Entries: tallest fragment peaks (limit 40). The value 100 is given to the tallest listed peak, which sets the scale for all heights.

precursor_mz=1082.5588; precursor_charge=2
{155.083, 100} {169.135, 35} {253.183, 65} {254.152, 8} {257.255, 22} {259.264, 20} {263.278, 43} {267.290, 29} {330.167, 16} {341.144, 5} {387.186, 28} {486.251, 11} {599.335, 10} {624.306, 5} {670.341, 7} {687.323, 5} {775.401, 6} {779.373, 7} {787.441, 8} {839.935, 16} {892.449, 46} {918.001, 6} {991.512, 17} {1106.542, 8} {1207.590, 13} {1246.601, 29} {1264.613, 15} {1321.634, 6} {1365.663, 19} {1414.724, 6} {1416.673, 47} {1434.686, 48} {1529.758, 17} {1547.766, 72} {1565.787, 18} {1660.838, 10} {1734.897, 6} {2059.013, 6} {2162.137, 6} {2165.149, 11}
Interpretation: (+304.21)-GGC(+57.02)EAIVDTGTSLLVGPVD
Certainty: secure
Formula: C86[13C]7H155N21[15N]2O33S
Share of listed intensity explained: 43%
Backbone bonds with an ion: 11 of 18
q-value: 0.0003
Source protein: Cathepsin D (Ctsd, G3I4W7)
Neutral mass: 2163.103 Da
What each peak is: 330.167 y3, 387.186 y4, 486.251 y5, 599.335 y6, 779.373 b5, 892.449 b6, 991.512 b7, 1106.542 b8, 1207.590 b9, 1246.601 b10-H2O, 1264.613 b10, 1365.663 b11, 1434.686 b12-H2O, 1547.766 b13-H2O, 1565.787 b13, 1660.838 b14-H2O

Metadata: The sample originates from Cricetulus griseus. Experimental condition: run type: fraction series; strain: CHO-K1 GS; material: cells; extract: tryptic peptides, high pH reversed-phase fraction; fraction: fraction 2. Digestion protease: trypsin. Measurements were performed with timsTOF Pro as the instrument.